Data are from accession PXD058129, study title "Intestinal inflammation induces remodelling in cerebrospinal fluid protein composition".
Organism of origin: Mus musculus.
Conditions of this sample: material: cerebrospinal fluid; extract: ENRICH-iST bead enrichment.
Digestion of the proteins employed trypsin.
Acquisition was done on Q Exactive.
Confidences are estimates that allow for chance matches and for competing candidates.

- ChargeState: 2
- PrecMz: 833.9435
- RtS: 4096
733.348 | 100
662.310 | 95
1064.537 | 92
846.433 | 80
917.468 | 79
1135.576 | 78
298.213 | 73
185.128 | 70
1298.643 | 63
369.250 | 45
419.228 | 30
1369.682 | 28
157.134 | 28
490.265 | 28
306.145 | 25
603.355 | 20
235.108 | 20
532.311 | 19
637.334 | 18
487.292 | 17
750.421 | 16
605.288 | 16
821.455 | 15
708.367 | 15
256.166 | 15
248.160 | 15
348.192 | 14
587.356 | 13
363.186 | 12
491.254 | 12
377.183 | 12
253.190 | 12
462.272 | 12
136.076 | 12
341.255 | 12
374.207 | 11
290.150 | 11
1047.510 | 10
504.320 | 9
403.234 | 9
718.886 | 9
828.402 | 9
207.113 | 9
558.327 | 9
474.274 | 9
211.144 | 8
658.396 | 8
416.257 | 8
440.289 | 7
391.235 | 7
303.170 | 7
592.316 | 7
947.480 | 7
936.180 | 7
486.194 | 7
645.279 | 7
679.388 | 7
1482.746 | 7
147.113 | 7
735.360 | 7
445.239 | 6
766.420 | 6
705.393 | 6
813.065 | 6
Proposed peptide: ALLAYAFALAGNQDTK (99%)
Mods: none; Molecular formula: C76H119N19O23; Calculated monoisotopic mass: 1665.8726 Da; Cleavages seen: 13 of 15; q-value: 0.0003; From protein: Alpha-2-macroglobulin-P (A2m, Q6GQT1); Protein positions: 1148-1163; Measured neutral mass: 1665.872 Da
Matched peaks:
- y1, 147.113
- y2, 248.160
- y3, 363.186
- y5, 605.288
- y6, 662.310
- y7, 733.348
- y8, 846.433
- y9, 917.468
- y10, 1064.537
- y11, 1135.576
- y12, 1298.643
- y13, 1369.682
- y14, 1482.746
- b2, 185.128
- b3, 298.213
- b4, 369.250
- b5, 532.311
- b6, 603.355
- b7, 750.421
- b8, 821.455
- y6-NH3, 645.279
- y10-NH3, 1047.510
- a2, 157.134
- a4, 341.255
- a5, 504.320
- int. AY-CO, 207.113
- int. AY, 235.108
- int. ALA, 256.166
- int. AFA, 290.150
- int. AYA, 306.145
- int. LAY, 348.192
- int. AFAL, 403.234
- int. LAYA, 419.228
- imm. Y, 136.076